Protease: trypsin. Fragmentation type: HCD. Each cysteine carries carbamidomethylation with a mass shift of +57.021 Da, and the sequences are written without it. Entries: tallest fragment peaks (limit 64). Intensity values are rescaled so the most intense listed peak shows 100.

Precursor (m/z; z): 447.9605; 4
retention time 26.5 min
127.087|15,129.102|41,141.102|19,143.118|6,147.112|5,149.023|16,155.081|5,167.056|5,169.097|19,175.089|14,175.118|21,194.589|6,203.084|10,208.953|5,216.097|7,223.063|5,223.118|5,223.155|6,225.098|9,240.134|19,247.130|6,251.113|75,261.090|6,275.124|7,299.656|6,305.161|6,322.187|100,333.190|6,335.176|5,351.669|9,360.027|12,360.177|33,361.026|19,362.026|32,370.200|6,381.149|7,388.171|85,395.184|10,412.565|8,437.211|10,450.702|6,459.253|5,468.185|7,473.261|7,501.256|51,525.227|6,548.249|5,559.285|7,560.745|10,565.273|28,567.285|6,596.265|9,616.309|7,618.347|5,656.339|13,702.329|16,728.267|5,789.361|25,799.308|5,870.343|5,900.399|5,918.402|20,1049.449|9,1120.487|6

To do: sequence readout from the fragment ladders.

The precursor at m/z 447.9605 with charge 4+ has a neutral mass of 1787.813 Da.

y ions in order from the C-terminus, measured from water plus a proton (19.018):
y1 175.118: +156.100 = R
y2 322.187: +147.069 = F
y3 437.211: +115.024 = D
y4 565.273: +128.062 = Q
y5 702.329: +137.056 = H
y6 789.361: +87.032 = S
y7 918.402: +129.041 = E
y8 1049.449: +131.047 = M
y9 1120.487: +71.038 = A
From the last y ion up to MH+: 668.33 = a gap, not read here

Reading from the N-terminal end, the b series starts at a proton (1.007):
b2 251.113: +250.106 = a gap that fits S + Y (order open)
b3 388.171: +137.058 = H
b4 501.256: +113.085 = L/I

Joining the ladders at b 501.256 and y 1120.487: 168.08 = a gap that fits A + P (order open)

Together the steps give <gap 250.106>HL<gap 168.08>AMESHQDFR, with each open stretch written as its mass. L stands for leucine or isoleucine, which have the same mass.

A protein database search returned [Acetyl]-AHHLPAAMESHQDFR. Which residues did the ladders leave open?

- [Acetyl]-AH: calculated 250.107, observed 250.106
- PA: calculated 168.090, observed 168.08
Calculated mass 1787.816 Da; observed 1787.813 Da.

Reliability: 99%
Peak identities:
141.102	internal PA-28
169.097	internal PA
175.089	internal AM-28
175.118	y(1)
194.589	b(3)^2+
203.084	internal AM
223.118	a(2)
225.098	internal SH
240.134	internal PAA
247.130	internal HH-28
251.113	b(2)
261.090	internal ME
275.124	internal HH
299.656	b(5)^2+
305.161	y(2)-17
322.187	y(2)
335.176	b(6)^2+
351.669	y(5)^2+
360.177	a(3)
381.149	internal HQD
388.171	b(3)
395.184	y(6)^2+
437.211	y(3)
450.702	y(7)-18^2+
468.185	internal SHQD
473.261	a(4)
501.256	b(4)
525.227	y(8)^2+
548.249	y(4)-17
560.745	y(9)^2+
565.273	y(4)
596.265	y(10)^2+
702.329	y(5)
789.361	y(6)
900.399	y(7)-18
918.402	y(7)
1049.449	y(8)
1120.487	y(9)